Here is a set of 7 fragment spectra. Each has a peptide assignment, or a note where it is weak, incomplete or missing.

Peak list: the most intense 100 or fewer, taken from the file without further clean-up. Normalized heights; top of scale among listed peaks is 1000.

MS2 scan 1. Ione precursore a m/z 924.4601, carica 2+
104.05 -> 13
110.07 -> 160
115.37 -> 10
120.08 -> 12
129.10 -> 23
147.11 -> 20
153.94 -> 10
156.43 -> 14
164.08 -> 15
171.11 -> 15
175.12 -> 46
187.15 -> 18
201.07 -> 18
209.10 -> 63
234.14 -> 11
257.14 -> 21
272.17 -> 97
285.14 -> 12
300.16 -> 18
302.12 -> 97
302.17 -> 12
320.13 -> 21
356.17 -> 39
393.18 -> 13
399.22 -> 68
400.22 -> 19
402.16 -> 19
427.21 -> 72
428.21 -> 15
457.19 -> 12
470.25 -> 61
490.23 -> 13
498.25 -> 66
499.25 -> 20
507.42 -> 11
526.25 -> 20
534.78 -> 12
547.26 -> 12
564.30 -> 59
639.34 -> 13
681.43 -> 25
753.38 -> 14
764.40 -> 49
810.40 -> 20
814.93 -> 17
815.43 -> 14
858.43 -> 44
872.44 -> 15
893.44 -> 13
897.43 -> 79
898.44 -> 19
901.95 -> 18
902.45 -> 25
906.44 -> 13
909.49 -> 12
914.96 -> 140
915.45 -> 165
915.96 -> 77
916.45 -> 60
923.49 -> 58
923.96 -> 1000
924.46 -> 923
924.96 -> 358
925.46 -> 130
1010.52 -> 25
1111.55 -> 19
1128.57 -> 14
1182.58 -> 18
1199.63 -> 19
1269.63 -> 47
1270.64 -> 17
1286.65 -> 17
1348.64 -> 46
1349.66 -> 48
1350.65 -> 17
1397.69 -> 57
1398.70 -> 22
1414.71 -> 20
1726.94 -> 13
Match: MSTLGASATISGNNNRPR selected as M+1
ID confidence: near certain, 99%
Elemental formula: C73H127N27O27S | Monoisotopic mass: 1845.9115 Da | Share of listed intensity explained: 69% | Cleavages seen: 10 of 17 | Organism: Neurospora crassa
Peak labels:
104.05: Imm-M
171.11: int. LG
175.12: y1
201.07: b2-H2O
272.17: y2
302.12: b3-H2O
320.13: b3
490.23: b5
639.34: y5-NH3
753.38: y6-NH3
764.40: y15^2
810.40: y7-NH3
814.93: y16^2
815.43: y16^2 iso1
858.43: y17^2
897.43: y8-NH3
898.44: y8-NH3 iso1
914.96: parent-H2O^2
923.96: parent^2
924.46: parent^2 iso1
924.96: parent^2 iso2
925.46: parent^2 iso3
1010.52: y9-NH3
1111.55: y10-NH3
1128.57: y10
1182.58: y11-NH3
1199.63: y11
1269.63: y12-NH3
1270.64: y12-NH3 iso1
1286.65: y12
1397.69: y14-NH3
1398.70: y14-NH3 iso1
1414.71: y14

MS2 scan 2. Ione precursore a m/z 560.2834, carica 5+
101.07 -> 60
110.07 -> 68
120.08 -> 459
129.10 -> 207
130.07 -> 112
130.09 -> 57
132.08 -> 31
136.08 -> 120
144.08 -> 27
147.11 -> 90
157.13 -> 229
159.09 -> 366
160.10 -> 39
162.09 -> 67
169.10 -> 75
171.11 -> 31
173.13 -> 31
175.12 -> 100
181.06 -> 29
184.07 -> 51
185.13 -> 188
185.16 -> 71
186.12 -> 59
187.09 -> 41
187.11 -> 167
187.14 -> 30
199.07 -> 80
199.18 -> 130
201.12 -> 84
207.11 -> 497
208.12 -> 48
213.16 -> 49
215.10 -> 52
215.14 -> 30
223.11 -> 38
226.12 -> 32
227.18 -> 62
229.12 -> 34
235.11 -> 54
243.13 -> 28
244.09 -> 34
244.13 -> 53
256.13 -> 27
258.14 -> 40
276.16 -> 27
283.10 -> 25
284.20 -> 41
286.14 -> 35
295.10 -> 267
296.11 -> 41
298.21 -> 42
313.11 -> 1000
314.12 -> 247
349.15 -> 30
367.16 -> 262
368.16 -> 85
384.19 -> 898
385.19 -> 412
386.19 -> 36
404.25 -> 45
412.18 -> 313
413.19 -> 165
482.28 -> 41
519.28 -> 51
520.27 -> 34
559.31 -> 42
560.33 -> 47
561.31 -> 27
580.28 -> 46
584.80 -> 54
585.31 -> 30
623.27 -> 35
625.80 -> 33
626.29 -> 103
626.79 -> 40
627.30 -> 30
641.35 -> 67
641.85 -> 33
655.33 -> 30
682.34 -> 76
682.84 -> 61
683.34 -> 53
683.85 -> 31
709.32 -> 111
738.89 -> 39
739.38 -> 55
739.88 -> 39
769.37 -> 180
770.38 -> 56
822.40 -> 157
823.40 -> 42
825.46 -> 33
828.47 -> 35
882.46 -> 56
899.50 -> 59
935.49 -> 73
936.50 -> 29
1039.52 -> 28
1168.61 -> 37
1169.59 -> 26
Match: SFQDIVGHYSRPDLLWLSYDKEK selected as M+1
ID confidence: likely, 65%
Alternatives: SFQ(deam)DIVGHYSRPDLLWLSYDKEK (long shot, 20%)
Either deamidation, or the instrument picked a heavier isotope.
Organism: Neurospora crassa
Peak labels, assuming the first:
101.07: Imm-Q
110.07: Imm-H
120.08: Imm-F
129.10: y1-H2O
130.07: y2-NH3^2
130.09: y1-NH3
136.08: Imm-Y
147.11: y1
159.09: Imm-W
160.10: Imm-W iso1
207.11: a2
208.12: a2 iso1
235.11: b2
258.14: y2-H2O
276.16: y2
404.25: y3
519.28: y4
682.34: y5
769.37: y6
770.38: y6 iso1
882.46: y7

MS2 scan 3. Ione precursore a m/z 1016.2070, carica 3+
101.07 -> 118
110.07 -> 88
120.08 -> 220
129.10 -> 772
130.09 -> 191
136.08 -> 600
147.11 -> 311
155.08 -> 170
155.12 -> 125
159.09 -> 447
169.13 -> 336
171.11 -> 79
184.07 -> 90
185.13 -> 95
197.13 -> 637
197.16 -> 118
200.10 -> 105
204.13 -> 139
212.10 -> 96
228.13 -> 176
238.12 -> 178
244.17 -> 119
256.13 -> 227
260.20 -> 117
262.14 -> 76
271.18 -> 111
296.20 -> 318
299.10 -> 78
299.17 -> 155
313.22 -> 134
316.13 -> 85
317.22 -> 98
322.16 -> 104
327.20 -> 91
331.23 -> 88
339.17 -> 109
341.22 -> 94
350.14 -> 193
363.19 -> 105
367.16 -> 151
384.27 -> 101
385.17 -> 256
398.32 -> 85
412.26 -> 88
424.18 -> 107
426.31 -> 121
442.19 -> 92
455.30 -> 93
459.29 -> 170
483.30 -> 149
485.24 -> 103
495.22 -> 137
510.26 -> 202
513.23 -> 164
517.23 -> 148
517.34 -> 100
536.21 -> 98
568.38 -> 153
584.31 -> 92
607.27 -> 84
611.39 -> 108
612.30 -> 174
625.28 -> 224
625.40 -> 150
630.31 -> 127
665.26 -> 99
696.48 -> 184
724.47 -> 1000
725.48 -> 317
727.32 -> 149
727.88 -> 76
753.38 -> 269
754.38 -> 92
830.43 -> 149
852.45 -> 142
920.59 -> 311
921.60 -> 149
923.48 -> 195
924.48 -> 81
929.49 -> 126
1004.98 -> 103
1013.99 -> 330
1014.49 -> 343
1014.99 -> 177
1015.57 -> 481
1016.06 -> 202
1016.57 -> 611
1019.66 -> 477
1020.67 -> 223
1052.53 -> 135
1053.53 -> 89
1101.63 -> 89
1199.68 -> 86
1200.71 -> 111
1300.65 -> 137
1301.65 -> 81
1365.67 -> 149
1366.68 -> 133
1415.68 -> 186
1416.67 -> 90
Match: KLAIAAGVPVVPGTEGAVDTFEAVKDFTDK selected as M+1
ID confidence: near certain, 99%
Elemental formula: C138H221N33O44 | Monoisotopic mass: 3044.6070 Da | Share of listed intensity explained: 52% | Cleavages seen: 18 of 29 | Organism: Neurospora crassa
Peak labels:
120.08: Imm-F
129.10: y1-H2O
130.09: y1-NH3
147.11: y1
200.10: int. AAG
228.13: int. AGV
238.12: int. PGT-H2O
256.13: int. PGT
262.14: y2
296.20: b3-NH3
299.17: int. AAGV
313.22: b3
327.20: int. AIAA
363.19: y3
385.17: int. PGTE
398.32: a4
426.31: b4
510.26: y4
513.23: int. PGTEGA
568.38: b6
607.27: y5-H2O
625.28: y5
625.40: b7
696.48: a8
724.47: b8
725.48: b8 iso1
753.38: y6
754.38: y6 iso1
852.45: y7
920.59: b10
921.60: b10 iso1
923.48: y8
924.48: y8 iso1
1004.98: y19-H2O^2
1013.99: y19^2
1014.49: y19^2 iso1
1014.99: y19^2 iso2
1019.66: b11
1020.67: b11 iso1
1052.53: y9
1053.53: y9 iso1
1300.65: y11
1301.65: y11 iso1
1415.68: y12
1416.67: y12 iso1

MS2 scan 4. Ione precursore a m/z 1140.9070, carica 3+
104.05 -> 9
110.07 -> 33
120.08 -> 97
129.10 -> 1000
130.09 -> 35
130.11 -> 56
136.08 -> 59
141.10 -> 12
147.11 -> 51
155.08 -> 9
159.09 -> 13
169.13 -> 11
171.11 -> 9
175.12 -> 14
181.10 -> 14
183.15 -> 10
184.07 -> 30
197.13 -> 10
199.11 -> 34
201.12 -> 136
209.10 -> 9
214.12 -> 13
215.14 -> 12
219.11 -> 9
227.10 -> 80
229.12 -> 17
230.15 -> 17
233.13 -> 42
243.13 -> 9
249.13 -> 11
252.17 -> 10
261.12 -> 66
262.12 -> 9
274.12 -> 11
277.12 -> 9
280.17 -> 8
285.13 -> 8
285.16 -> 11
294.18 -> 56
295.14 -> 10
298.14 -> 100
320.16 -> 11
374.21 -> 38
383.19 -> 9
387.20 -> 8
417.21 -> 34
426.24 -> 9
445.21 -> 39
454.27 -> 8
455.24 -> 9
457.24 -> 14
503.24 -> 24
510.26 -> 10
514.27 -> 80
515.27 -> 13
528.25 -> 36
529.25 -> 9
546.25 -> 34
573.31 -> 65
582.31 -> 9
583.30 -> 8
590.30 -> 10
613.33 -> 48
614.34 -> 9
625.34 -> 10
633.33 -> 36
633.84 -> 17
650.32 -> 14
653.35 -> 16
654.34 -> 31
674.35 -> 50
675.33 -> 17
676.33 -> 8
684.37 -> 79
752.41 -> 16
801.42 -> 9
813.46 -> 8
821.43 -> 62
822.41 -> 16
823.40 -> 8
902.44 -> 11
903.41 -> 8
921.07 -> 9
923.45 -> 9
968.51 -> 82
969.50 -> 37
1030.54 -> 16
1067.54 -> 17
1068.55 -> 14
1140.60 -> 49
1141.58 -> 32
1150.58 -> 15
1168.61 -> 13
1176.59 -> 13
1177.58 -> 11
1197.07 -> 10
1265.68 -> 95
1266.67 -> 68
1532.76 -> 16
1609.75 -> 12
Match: DIKPEAFTKPYLEFMTENPTVFHAVGYFK selected as M+1
ID confidence: likely, 70%
Alternatives: DIKPEAFTKPYLEFMTEN(deam)PTVFHAVGYFK (long shot, 20%)
Either deamidation, or the instrument picked a heavier isotope.
Organism: Neurospora crassa
Peak labels, assuming the first:
104.05: Imm-M
110.07: Imm-H
120.08: Imm-F
129.10: y1-H2O
130.09: y1-NH3
130.11: y1-H2O iso1
136.08: Imm-Y
147.11: y1
201.12: a2
229.12: b2
249.13: y4-NH3^2
294.18: y2
298.14: int. PEA
320.16: int. AFT
374.21: int. PYL
426.24: int. KPEA
445.21: int. PEAF
454.27: b4
455.24: int. VFHA
457.24: y3
514.27: y4
515.27: y4 iso1
583.30: b5
613.33: y5
614.34: y5 iso1
633.33: y11^2
633.84: y11^2 iso1
650.32: int. PYLEF
654.34: b6
674.35: int. PEAFTK
684.37: y6
801.42: b7
821.43: y7
968.51: y8
1030.54: b9
1168.61: y10
1265.68: y11

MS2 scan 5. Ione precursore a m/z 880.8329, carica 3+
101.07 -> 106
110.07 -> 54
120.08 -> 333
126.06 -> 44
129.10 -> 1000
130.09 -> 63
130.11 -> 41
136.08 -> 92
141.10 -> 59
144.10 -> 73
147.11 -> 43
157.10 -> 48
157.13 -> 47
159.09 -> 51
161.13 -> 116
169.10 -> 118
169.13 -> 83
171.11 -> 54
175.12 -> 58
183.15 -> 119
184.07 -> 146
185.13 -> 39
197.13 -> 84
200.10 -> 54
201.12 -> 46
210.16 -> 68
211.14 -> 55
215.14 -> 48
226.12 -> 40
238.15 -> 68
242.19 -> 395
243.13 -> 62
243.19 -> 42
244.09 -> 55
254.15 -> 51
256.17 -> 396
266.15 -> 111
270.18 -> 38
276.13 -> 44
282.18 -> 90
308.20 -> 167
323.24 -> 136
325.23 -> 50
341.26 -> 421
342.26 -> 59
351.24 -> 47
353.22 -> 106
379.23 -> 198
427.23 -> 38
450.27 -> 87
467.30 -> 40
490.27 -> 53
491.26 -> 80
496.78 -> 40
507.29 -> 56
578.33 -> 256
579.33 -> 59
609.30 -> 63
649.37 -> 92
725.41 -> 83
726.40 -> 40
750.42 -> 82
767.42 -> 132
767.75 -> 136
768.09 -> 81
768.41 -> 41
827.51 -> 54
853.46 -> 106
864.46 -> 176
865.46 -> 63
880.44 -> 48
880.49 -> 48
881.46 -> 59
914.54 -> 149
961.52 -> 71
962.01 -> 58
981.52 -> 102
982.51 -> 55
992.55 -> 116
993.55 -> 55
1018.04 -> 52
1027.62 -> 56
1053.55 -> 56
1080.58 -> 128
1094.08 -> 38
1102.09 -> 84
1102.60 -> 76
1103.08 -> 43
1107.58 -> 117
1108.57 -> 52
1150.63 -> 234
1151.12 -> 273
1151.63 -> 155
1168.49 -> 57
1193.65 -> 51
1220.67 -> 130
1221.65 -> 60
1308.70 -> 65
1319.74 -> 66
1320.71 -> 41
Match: unknown

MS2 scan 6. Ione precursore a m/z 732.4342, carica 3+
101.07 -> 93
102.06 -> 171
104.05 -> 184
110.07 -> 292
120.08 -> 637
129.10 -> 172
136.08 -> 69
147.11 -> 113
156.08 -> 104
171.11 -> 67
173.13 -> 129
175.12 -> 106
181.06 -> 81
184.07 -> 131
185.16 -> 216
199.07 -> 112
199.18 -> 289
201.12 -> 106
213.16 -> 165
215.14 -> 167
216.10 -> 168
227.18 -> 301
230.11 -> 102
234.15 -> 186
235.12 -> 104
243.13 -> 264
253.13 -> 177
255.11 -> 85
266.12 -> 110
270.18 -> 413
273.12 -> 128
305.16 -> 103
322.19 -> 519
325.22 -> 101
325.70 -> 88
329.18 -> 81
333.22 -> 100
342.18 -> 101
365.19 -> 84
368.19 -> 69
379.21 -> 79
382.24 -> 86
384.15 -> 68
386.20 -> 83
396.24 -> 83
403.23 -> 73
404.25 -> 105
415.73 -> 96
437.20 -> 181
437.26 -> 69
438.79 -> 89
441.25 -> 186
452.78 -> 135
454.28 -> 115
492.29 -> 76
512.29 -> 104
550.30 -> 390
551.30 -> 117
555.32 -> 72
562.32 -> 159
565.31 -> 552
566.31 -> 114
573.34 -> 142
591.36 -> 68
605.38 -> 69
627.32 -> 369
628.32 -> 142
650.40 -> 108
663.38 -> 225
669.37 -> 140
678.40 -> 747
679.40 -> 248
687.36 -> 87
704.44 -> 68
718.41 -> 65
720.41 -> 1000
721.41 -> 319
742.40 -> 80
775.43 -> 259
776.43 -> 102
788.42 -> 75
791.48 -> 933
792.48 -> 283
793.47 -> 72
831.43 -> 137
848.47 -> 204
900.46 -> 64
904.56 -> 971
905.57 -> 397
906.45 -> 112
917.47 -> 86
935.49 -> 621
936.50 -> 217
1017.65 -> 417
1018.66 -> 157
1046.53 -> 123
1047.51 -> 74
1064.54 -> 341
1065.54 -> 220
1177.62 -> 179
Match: SIVHQIILLLESQGLLDRF selected as M+1
ID confidence: very likely, 90%
Elemental formula: C101H168N26O28 | Monoisotopic mass: 2193.2521 Da | Share of listed intensity explained: 69% | Cleavages seen: 13 of 18 | Organism: Neurospora crassa
Peak labels:
101.07: Imm-Q
102.06: Imm-E
110.07: Imm-H
120.08: Imm-F
171.11: int. GL
173.13: a2
185.16: int. IV-CO
199.18: int. II-CO
201.12: b2
213.16: int. IV
215.14: int. LE-CO
216.10: int. SQ
227.18: int. II
243.13: int. LE
255.11: int. SQG-H2O
266.12: int. HQ
273.12: int. SQG
305.16: y2-NH3
322.19: y2
365.19: int. VHQ
379.21: int. HQI
386.20: int. SQGL
396.24: b7^2
415.73: y7-H2O^2
452.78: b8^2
492.29: int. HQII
550.30: y4
551.30: y4 iso1
565.31: b5
566.31: b5 iso1
650.40: a6
663.38: y5
678.40: b6
679.40: b6 iso1
720.41: y6
721.41: y6 iso1
791.48: b7
792.48: b7 iso1
831.43: y7-NH3
848.47: y7
904.56: b8
905.57: b8 iso1
935.49: y8
936.50: y8 iso1
1017.65: b9
1046.53: y9-H2O
1047.51: y9-NH3
1064.54: y9
1065.54: y9 iso1
1177.62: y10

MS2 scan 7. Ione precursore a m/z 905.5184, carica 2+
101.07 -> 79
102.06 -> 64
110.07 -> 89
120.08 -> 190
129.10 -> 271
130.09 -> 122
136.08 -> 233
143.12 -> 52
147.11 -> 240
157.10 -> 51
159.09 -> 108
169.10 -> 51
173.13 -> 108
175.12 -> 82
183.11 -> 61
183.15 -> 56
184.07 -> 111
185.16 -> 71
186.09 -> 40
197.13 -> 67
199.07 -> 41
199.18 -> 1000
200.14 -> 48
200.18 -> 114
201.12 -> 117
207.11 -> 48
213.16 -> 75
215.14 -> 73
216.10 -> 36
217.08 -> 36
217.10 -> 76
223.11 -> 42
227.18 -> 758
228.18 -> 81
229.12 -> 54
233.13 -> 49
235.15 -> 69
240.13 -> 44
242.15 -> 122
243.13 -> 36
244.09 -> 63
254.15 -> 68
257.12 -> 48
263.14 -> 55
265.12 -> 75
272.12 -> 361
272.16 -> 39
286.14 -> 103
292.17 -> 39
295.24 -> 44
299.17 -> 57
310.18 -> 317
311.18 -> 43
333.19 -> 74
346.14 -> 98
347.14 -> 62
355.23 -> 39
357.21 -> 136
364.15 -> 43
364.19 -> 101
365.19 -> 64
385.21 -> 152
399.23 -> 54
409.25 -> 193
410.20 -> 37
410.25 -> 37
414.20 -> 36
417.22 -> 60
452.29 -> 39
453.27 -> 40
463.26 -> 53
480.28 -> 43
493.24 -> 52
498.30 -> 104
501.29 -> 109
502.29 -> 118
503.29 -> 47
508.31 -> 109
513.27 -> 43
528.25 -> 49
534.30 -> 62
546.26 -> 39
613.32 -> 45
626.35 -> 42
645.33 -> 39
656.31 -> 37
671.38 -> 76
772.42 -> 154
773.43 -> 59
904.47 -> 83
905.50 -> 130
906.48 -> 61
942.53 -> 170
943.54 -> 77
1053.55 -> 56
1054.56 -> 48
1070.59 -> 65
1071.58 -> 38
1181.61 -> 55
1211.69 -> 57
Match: IIVGDLQQGITYVVYK selected as M+1
ID confidence: near certain, 98%
Elemental formula: C85H137N19O24 | Monoisotopic mass: 1808.0084 Da | Share of listed intensity explained: 66% | Cleavages seen: 10 of 15
Peak labels:
101.07: Imm-Q
129.10: y1-H2O
130.09: y1-NH3
136.08: Imm-Y
147.11: y1
157.10: int. VG
185.16: int. IV-CO
186.09: int. QG
197.13: int. IT-H2O
199.18: a2
200.18: a2 iso1
201.12: int. DL-CO
213.16: int. IV
215.14: int. IT
227.18: b2
228.18: b2 iso1
229.12: int. DL
235.15: int. YV-CO
242.15: int. LQ
254.15: int. GIT-H2O
257.12: int. QQ
263.14: int. YV
265.12: int. TY
272.12: int. VGD
272.16: int. GIT
286.14: int. GDL
292.17: y2-H2O
299.17: int. QGI
310.18: y2
311.18: y2 iso1
364.19: int. TYV
385.21: int. IVGD
409.25: y3
410.25: y3 iso1
414.20: int. GDLQ
463.26: y8-NH3^2
480.28: b5-H2O
498.30: b5
508.31: y4
671.38: y5
772.42: y6
773.43: y6 iso1
942.53: y8
943.54: y8 iso1
1053.55: y9-NH3
1054.56: y9-NH3 iso1
1070.59: y9
1071.58: y9 iso1
1181.61: y10-NH3

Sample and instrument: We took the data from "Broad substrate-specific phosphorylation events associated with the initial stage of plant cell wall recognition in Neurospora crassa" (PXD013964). Species sampled: Neurospora crassa. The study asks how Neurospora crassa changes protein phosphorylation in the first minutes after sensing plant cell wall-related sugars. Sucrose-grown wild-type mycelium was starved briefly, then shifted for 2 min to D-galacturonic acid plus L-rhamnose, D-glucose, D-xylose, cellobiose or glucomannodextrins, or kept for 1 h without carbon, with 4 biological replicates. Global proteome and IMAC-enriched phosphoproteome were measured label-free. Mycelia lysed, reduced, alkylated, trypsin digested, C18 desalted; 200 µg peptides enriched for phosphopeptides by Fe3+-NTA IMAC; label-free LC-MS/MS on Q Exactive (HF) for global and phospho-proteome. Conditions of this sample: strain: FGSC 2489; genotype: wild type; medium: Vogel's salts, pre-grown on 2% sucrose; treatment: D-galacturonic acid + L-rhamnose; dose: 1 mM each; time: 2 minute. Enzyme: trypsin.